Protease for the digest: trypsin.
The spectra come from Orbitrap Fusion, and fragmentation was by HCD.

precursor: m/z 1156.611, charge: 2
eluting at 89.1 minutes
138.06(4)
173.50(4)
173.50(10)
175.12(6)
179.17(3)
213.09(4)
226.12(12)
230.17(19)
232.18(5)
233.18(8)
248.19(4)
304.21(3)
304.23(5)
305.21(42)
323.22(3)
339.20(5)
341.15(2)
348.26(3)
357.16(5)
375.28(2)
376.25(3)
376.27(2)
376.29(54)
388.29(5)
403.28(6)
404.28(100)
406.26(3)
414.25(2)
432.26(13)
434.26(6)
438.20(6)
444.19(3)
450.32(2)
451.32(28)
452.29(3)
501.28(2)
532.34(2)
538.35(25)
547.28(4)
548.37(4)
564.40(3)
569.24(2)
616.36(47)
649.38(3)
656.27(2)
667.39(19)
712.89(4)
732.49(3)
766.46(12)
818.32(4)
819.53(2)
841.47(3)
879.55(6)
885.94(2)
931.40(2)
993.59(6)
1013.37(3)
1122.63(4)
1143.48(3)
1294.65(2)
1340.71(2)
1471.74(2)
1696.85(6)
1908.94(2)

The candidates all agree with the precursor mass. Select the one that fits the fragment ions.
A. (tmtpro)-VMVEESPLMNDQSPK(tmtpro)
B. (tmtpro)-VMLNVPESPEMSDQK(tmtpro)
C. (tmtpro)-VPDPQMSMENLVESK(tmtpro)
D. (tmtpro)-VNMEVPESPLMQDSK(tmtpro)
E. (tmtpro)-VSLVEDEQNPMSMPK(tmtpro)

Answer: C
b and y ions that find a matching peak: 4 for A, 3 for B, 14 for C, 5 for D and 4 for E.

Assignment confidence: 99%
Assignments: 213.09 = internal PD, 226.12 = internal PQ, 305.21 = intact tag, 341.15 = internal DPQ, 357.16 = internal PQM, 376.29 = a1, 404.28 = b1, 438.20 = internal PDPQ, 444.19 = internal PQMS, 451.32 = y1, 538.35 = y2, 569.24 = internal PDPQM, 616.36 = b3, 649.38 = y3-H2O, 656.27 = internal PDPQMS, 667.39 = y3, 766.46 = y4, 841.47 = b5, 879.55 = y5, 993.59 = y6, 1122.63 = y7, 1340.71 = y9, 1471.74 = y10, 1696.85 = y12, 1908.94 = y14